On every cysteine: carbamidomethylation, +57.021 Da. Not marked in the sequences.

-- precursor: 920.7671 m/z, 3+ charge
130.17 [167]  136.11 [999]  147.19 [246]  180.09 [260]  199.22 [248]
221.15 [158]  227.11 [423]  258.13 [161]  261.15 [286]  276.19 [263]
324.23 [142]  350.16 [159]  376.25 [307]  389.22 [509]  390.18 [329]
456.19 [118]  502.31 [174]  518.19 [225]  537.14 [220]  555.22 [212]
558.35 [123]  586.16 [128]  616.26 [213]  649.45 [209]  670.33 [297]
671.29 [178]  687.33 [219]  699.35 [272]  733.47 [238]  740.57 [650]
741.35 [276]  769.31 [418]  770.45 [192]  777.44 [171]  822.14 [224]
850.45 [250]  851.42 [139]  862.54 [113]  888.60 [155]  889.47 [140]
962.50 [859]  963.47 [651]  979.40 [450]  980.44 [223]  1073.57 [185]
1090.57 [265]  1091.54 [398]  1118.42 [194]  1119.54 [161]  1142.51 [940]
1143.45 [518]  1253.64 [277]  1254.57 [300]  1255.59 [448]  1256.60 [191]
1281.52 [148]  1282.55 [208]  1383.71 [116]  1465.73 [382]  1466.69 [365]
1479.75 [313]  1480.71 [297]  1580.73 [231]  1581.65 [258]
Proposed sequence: VDN(+0.98)GPWVGYEYPEYQGQQFILEK 0.90
Mods: deamidation on N3; Formula: C129H178N28O40; Calculated mass: 2759.2755 Da; Error: +1.4 ppm; Bond coverage: 13 of 22; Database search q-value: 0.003; Source protein: Beta-crystallin A2 (cryba2a, Q6IQU2); Species: Danio rerio; Observed mass: 2759.279 Da; Order not fixed by the main ion series: V1-W6, G8-E10, P12-E13, G16-Q17
Interpreted peaks:
ion	m/z
imm. Y	136.11
y1	147.19
y2-H2O	258.13
y2	276.19
y3	389.22
a5	456.19
y4	502.31
y5	649.45
b6	670.33
y12^2+	740.57
b7	769.31
b7 isotope	770.45
y6	777.44
y13^2+	822.14
y8	962.50
y8 isotope	963.47
y9-NH3	1073.57
y9	1090.57
b10	1118.42
b10 isotope	1119.54
y10	1253.64
b11	1281.52
y12	1479.75
y12 isotope	1480.71

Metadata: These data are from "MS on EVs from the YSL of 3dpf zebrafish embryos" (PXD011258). The sample was sourced from Danio rerio. Sample details: material: extracellular vesicles. Proteins were subjected to digestion with trypsin. Instrument: LTQ Orbitrap; fragmentation: HCD. Fragment masses are of low resolution, good to about 0.5 m/z.